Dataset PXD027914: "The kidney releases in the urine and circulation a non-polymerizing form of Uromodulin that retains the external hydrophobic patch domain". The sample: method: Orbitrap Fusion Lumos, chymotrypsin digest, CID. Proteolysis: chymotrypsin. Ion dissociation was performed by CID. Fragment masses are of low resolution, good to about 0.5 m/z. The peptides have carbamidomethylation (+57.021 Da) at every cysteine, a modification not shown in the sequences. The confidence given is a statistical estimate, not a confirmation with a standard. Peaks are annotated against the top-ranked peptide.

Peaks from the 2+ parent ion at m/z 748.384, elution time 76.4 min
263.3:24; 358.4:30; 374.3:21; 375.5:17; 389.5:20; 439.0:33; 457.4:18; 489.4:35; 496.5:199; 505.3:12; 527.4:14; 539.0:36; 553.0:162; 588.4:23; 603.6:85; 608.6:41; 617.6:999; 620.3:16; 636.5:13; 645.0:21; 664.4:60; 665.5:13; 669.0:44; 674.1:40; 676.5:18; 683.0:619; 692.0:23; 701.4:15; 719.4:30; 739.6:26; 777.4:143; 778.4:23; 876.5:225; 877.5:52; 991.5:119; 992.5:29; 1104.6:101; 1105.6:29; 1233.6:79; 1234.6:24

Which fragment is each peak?
263.3 = y2 +ML; 505.3 = y4 +LE; 620.3 = y5 +D; 719.4 = y6 +V; 664.4 = b6; 777.4 = b7 +I; 876.5 = b8 +V; 991.5 = b9 +D; 496.5 = b9++; 1104.6 = b10 +L; 553.0 = b10++; 1233.6 = b11 +E; 617.6 = b11++; 683.0 = b12++ +M; 374.3 = y3-H2O; 701.4 = y6-H2O; 739.6 = precursor-H2O++; 665.5 = b6 13C; 778.4 = b7 13C; 877.5 = b8 13C; 992.5 = b9 13C; 1105.6 = b10 13C; 1234.6 = b11 13C

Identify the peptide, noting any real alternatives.
SGPREHIVDLEML
Conf.: secure